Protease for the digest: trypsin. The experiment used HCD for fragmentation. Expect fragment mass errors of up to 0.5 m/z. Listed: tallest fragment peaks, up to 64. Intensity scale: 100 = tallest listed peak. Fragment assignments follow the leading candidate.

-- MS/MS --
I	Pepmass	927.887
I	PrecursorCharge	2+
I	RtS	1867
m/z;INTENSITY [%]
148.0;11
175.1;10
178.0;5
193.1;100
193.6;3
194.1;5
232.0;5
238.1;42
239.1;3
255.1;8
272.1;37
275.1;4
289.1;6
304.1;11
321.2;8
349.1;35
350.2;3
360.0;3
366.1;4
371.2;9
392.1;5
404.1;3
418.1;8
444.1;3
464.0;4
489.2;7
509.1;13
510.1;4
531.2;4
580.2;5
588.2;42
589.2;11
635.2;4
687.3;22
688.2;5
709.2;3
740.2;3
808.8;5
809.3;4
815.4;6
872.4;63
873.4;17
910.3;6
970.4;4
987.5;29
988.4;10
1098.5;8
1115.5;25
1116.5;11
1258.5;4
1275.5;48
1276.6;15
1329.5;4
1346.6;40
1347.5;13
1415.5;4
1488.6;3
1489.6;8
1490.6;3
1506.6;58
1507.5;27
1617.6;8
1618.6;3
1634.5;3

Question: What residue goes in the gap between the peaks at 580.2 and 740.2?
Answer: Between the peaks lies a gap of 160.0, matching cysteine (C) with carbamidomethylation, for which the residue mass is 160.0.

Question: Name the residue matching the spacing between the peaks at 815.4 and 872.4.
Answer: Delta = 57.0; match: glycine (G) (residue mass 57.0).

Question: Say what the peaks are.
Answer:
- 175.1: y1
- 193.1: a1
- 255.1: y2-NH3
- 272.1: y2
- 321.2: a2
- 349.1: b2
- 350.2: b2+i
- 371.2: y3
- 509.1: b3
- 510.1: b3+i
- 531.2: y4
- 580.2: b4
- 588.2: y5
- 589.2: y5+i
- 687.3: y6
- 688.2: y6+i
- 740.2: b5
- 808.8: y14-H2O^2
- 815.4: y7
- 872.4: y8
- 873.4: y8+i
- 970.4: y9-NH3
- 987.5: y9
- 988.4: y9+i
- 1098.5: y10-NH3
- 1115.5: y10
- 1116.5: y10+i
- 1258.5: y11-NH3
- 1275.5: y11
- 1276.6: y11+i
- 1329.5: y12-NH3
- 1346.6: y12
- 1347.5: y12+i
- 1488.6: y13-H2O
- 1489.6: y13-NH3
- 1490.6: y13-NH3+i
- 1506.6: y13
- 1507.5: y13+i
- 1617.6: y14-NH3
- 1618.6: y14-NH3+i

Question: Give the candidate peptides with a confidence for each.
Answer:
1) (cam)-YQC(cam)AC(cam)QDGQVGC(cam)VPR - good, 85%